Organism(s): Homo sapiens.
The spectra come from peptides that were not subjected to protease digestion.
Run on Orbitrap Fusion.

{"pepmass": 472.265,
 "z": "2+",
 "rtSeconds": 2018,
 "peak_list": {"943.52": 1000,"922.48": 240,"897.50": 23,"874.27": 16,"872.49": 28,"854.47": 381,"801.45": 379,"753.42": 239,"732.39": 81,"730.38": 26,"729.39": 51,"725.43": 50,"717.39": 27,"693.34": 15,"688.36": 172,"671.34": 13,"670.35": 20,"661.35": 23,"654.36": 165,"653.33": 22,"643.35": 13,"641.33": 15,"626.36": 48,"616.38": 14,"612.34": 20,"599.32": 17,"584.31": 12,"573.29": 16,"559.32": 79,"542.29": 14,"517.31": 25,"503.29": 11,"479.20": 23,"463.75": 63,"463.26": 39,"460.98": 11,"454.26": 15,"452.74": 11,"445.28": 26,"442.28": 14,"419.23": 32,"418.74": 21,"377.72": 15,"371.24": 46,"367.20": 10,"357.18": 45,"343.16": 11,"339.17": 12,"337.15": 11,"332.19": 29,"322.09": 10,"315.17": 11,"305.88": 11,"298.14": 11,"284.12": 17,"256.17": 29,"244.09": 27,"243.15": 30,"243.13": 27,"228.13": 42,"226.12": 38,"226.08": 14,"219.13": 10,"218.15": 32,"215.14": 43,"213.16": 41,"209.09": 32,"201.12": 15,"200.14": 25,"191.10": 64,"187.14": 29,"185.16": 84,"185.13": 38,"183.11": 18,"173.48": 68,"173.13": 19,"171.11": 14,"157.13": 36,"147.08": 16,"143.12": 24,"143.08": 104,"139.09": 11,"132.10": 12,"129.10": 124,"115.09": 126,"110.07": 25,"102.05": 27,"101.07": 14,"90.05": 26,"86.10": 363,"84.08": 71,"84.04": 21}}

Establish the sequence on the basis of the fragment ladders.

The neutral mass calculated from the precursor m/z 472.265 and charge 2+ is 942.515 Da.

y series (read from the C-terminus; start 19.018, water plus a proton):
y1 90.05: +71.03 = A
y2 218.15: +128.10 = K
y3 332.19: +114.04 = N
y4 445.28: +113.09 = L/I
y5 559.32: +114.04 = N
y6 688.36: +129.04 = E
y7 801.45: +113.09 = L/I
y8 872.49: +71.04 = A
Subtract the last y ion from the whole peptide (MH+): 71.03 = A

Take a proton (1.007) as the start and read the b series from the N-terminus:
b2 143.08: +142.07 = maybe A + A
b3 256.17: +113.09 = L/I
b ion 612.34: +356.17 = residues not identified by this step
b ion 854.47: +242.13 = tentatively E + L/I, or K + N, order unknown
Last b -> MH+ - H2O (whole peptide): 71.04 = A

So the match is AALENLNKA, and its mass works out to 942.513 Da. The steps do not tell L from I, so the letters chosen there are not shown by the ladders.

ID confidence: very strong
Fragment ions: y1 90.05; y2 218.15; y3 332.19; y4 445.28; y5 559.32; y6 688.36; y7 801.45; y8 872.49; b2 143.08; b3 256.17; b6 612.34; b8 854.47; y2-H2O 200.14; y2-NH3 201.12; y3-NH3 315.17; y5-NH3 542.29; y6-H2O 670.35; y6-NH3 671.34; b4-H2O 367.20; b8-H2O++ 418.74; b8-NH3++ 419.23; a2 115.09; p-H2O++ 463.26; p-NH3++ 463.75; p 943.52; internal-LEN-H2O 339.17; internal-LEN 357.18; imm(E-H2O) 84.04; imm(K-NH3) 84.08; imm(L/I) 86.10; imm(E) 102.05